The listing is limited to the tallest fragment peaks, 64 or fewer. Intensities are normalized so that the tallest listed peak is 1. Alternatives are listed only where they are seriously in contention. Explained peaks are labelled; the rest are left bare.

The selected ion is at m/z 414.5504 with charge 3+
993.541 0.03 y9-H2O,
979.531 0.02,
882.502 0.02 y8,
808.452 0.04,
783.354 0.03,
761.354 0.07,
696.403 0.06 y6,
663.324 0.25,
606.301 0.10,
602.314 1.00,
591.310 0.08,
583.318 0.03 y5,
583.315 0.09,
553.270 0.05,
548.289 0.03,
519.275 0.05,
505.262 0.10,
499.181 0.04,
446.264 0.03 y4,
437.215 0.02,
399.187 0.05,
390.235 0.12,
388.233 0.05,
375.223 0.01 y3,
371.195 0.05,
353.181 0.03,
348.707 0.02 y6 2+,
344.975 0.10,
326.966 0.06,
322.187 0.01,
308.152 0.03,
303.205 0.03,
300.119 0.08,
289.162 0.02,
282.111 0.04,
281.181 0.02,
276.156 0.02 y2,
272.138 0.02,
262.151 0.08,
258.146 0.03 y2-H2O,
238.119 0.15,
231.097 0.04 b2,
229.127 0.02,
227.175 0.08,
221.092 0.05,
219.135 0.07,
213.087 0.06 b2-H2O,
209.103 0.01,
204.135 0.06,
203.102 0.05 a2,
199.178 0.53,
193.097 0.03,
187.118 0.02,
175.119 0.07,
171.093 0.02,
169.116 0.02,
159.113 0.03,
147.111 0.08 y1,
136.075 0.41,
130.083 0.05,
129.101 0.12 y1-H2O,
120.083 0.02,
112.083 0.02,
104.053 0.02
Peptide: TEESVIHAVEK
Reliability: fairly high
Not ruled out: none in contention
PTMs: none | Calculated monoisotopic mass: 1240.6299 Da | Intensity explained: 12% | Backbone bonds with an ion: 8 of 10 | Residues the ladder does not order: T1-E2, S4-V5
Probable co-eluting peptide: LIPDSVGK [z=2] - 204.135: y2 | 227.175: b2 | 303.205: y3 | 390.235: y4 | 505.262: y5 | 602.314: y6

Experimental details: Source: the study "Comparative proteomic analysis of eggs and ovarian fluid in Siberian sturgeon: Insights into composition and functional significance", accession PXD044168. The sample under study is from Acipenser baerii. The digesting enzyme was trypsin. The measurements were made on Orbitrap Exploris 480.